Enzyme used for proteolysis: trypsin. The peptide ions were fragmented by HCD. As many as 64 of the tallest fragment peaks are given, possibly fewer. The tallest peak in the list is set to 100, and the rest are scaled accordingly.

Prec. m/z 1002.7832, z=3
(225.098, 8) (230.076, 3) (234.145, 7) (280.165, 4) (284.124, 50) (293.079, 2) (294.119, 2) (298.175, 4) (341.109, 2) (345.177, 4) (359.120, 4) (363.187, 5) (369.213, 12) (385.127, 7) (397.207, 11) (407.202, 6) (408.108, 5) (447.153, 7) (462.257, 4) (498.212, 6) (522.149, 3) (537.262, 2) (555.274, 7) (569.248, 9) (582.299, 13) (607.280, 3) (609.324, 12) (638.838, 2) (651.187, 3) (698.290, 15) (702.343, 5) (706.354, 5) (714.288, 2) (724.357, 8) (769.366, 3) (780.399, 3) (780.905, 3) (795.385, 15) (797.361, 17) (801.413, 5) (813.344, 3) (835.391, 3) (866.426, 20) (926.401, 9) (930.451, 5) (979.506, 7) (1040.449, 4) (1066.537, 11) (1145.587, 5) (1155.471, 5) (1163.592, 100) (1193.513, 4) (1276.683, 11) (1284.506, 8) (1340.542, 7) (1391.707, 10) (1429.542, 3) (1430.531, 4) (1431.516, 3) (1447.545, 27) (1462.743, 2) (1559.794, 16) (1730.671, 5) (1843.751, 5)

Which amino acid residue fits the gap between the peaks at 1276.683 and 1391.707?
Observed 115.024, residue mass 115.027, matched to aspartate (D).

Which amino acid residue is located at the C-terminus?
That is lysine (K).

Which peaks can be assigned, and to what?
234.145 is y2, 363.187 is y3, 462.257 is y4, 609.324 is y5, 724.357 is y6, 795.385 is y7, 866.426 is y8, 979.506 is y9, 1066.537 is y10, 1163.592 is y11, 582.299 is y11(2+), 1276.683 is y12, 638.838 is y12(2+), 1391.707 is y13, 1462.743 is y14, 1559.794 is y15, 780.399 is y15(2+), 225.098 is b2, 385.127 is b3, 498.212 is b4, 569.248 is b5, 698.290 is b6, 797.361 is b7, 926.401 is b8, 1040.449 is b9, 1155.471 is b10, 1284.506 is b11, 1447.545 is b12, 1730.671 is b15, 1843.751 is b16, 345.177 is y3-H2O, 1145.587 is y11-H2O, 1429.542 is b12-H2O, 1430.531 is b12-NH3, 769.366 is a7, 230.076 is ND internal, 280.165 is LPS-H2O internal, 284.124 is PAD internal, 293.079 is EM(diox) internal, 298.175 is LPS internal, 341.109 is END-H2O internal, 359.120 is END internal, 369.213 is PSLA internal, 397.207 is PADL internal, 408.108 is DEM(diox) internal, 447.153 is M(diox)PAD internal, 522.149 is NDEM(diox) internal, 555.274 is PSLAAD internal, 780.905 is y15(2+) M+1

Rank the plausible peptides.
{"SHC(cam)IAEVENDEM(diox)PADLPSLAADFVESK": "90%"}

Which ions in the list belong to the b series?
b2, b3, b4, b5, b6, b7, b8, b9, b10, b11, b12, b15 and b16.

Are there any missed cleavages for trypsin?
None.

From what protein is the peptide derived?
Albumin (ALB, P02768), residues 311 to 337.

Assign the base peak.
For m/z 1163.592, the assignment is y11: the last 11 residues (PSLAADFVESK), charge 1+.